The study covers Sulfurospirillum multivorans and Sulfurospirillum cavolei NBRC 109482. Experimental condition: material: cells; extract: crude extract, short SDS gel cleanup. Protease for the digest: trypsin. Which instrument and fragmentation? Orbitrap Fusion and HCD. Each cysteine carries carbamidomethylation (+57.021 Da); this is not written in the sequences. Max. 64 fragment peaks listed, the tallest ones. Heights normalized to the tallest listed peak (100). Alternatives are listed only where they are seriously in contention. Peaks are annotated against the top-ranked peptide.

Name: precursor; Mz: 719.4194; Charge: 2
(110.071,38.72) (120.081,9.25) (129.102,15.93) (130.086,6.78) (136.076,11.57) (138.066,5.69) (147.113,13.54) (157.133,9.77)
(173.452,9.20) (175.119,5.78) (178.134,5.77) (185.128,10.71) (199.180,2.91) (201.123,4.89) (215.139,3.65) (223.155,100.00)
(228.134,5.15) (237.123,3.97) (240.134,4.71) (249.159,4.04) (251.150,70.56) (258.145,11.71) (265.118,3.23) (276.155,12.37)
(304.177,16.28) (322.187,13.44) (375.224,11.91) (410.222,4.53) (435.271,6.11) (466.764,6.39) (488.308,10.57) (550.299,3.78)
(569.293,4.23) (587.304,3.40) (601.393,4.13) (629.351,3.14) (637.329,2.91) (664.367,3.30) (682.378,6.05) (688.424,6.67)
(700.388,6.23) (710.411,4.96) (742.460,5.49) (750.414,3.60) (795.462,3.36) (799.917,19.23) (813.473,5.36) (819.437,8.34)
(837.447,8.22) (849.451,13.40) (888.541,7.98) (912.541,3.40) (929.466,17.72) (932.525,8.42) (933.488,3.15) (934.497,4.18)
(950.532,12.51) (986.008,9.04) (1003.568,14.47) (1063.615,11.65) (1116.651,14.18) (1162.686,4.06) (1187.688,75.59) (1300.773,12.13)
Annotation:
| m/z | ion |
|---|---|
| 110.071 | imm. H |
| 129.102 | y1-H2O |
| 130.086 | y1-NH3 |
| 147.113 | y1 |
| 157.133 | int(IA-CO) |
| 185.128 | int(IA) |
| 201.123 | int(SL) |
| 223.155 | a2 |
| 251.150 | b2 |
| 258.145 | y2-H2O |
| 276.155 | y2 |
| 304.177 | b3-H2O |
| 322.187 | b3 |
| 375.224 | y3 |
| 410.222 | b8-H2O 2+ |
| 435.271 | b4 |
| 466.764 | b9-H2O 2+ |
| 488.308 | y4 |
| 550.299 | b5 |
| 601.393 | y5 |
| 637.329 | b6 |
| 688.424 | y6 |
| 710.411 | parent-H2O 2+ |
| 750.414 | b7 |
| 819.437 | b8-H2O |
| 837.447 | b8 |
| 888.541 | y8 |
| 932.525 | b9-H2O |
| 950.532 | b9 |
| 1003.568 | y9 |
| 1063.615 | b10 |
| 1116.651 | y10 |
| 1162.686 | b11 |
| 1187.688 | y11 |
| 1300.773 | y12 |
Hits:
1. HIAIDSLSLLVEK (99%)
Modifications: none | Calculated monoisotopic mass: 1436.8239 Da | Mass error: +0.3 ppm | Explained intensity: 75% | Backbone bonds with an ion: 12 of 12 | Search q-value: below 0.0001 | Species: Sulfurospirillum multivorans | Stretches of unproven order: none